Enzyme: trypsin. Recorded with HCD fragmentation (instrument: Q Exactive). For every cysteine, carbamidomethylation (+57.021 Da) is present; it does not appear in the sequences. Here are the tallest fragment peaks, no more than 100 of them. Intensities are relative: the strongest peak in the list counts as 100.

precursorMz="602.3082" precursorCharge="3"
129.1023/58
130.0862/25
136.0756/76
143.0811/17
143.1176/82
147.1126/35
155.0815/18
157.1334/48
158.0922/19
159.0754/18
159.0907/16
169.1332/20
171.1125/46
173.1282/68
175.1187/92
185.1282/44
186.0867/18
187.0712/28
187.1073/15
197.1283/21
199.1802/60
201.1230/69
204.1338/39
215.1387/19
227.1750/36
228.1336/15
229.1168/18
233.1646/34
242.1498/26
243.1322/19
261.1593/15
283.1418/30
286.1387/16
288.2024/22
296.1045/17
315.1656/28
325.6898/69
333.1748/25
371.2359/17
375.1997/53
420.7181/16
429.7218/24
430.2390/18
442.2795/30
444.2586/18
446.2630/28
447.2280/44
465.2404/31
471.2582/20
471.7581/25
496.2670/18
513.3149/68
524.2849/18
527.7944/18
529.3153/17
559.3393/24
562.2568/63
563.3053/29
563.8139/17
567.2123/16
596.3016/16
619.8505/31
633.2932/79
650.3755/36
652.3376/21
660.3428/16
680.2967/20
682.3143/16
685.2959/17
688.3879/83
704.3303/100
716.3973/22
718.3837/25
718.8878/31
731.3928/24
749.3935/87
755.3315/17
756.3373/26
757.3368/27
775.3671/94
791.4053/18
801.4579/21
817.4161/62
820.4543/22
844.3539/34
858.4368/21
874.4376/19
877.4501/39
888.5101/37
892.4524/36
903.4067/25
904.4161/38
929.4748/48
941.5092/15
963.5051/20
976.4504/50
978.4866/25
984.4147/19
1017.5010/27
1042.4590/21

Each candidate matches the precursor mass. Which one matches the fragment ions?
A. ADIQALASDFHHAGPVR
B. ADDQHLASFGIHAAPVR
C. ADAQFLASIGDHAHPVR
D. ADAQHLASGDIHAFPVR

Which one? B, ADDQHLASFGIHAAPVR.

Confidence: high
Fragment assignments:
ion	m/z
y1-NH3	158.0922
a2	159.0754
y1	175.1187
b2	187.0712
y6^2+	325.6898
y3	371.2359
y4	442.2795
y5	513.3149
y10^2+	527.7944
y11^2+	563.3053
b5	567.2123
prec-H2O^3+	596.3016
y12^2+	619.8505
y6	650.3755
b6	680.2967
b13^2+	682.3143
y13^2+	688.3879
y16-H2O^2+	858.4368
b10	1042.4590